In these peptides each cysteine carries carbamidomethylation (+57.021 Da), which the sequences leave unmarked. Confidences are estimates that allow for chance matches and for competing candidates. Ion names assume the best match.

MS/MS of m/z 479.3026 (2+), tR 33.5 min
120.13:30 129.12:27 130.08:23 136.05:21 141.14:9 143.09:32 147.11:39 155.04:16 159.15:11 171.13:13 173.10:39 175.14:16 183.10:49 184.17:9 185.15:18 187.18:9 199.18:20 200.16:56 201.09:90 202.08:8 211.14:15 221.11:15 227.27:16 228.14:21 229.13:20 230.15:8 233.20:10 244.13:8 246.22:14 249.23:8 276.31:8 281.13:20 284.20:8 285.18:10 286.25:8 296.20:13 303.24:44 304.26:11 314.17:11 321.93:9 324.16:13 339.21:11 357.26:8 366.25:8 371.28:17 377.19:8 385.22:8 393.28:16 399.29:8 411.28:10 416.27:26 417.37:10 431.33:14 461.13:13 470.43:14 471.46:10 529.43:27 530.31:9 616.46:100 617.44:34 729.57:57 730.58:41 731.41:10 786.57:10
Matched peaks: y1-H2O+ = 129.12 | y1+ = 147.11 | a2+ = 201.09 | b2-H2O+ = 211.14 | b2+ = 229.13 | y2+ = 246.22 | y3-H2O+ = 285.18 | y3+ = 303.24 | a3+ = 314.17 | b3-H2O+ = 324.16 | y4-NH3+ = 399.29 | b4-H2O+ = 411.28 | y4+ = 416.27 | p-H2O++ = 470.43 | y5+ = 529.43 | y5+ 13C = 530.31 | y6+ = 616.46 | y6+ 13C = 617.44 | y7+ = 729.57
Top candidate: EVISLIGVK (prob. 0.99)
Molecular formula: C44H80N10O13
Precursor error: +0.0 ppm
Bond coverage: 7 of 8
From protein: Proline--tRNA ligase (proS, P57333)
Protein positions: 326-334
Residues the ladder does not order: E1-V2

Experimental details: organism=Buchnera aphidicola str. APS (Acyrthosiphon pisum). The peptides come from proteins digested with trypsin. Mass spectrometer used: Orbitrap Fusion. Fragments were measured at unit resolution, so match them within 0.5 m/z.